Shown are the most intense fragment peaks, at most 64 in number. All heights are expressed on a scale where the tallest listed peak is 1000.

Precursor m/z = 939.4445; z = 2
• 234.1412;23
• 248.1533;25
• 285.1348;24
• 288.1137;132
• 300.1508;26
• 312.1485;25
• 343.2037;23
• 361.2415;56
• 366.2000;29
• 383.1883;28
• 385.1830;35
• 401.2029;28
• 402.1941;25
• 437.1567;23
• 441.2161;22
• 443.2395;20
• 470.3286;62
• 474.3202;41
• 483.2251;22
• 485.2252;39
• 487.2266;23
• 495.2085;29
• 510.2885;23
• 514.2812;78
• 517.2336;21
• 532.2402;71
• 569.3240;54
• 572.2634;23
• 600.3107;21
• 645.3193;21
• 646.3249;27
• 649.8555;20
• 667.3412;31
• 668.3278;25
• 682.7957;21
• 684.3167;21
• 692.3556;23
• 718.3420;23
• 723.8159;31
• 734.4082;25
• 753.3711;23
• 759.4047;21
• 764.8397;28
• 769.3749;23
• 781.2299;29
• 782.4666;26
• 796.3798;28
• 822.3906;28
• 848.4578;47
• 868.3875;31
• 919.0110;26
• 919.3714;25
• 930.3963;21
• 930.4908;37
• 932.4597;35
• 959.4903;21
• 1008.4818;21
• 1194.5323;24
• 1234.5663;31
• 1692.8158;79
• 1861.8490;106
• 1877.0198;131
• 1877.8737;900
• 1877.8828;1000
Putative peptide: ADTILMNC[Carbamidomethyl]AEC[Carbamidomethyl]EPLLK, strong
Elemental formula: C78H132N20O27S3; Calculated mass: 1876.8733 Da; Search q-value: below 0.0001; Measured neutral mass: 1876.874 Da
Fragment assignments: 288.1137 b3, 514.2812 b5, 470.3286 y4, 383.1883 b4-H2O, 401.2029 b4, 645.3193 b6, 682.7957 y11++, 759.4047 y6, 959.4903 y8

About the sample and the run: The proteins underwent trypsin digestion.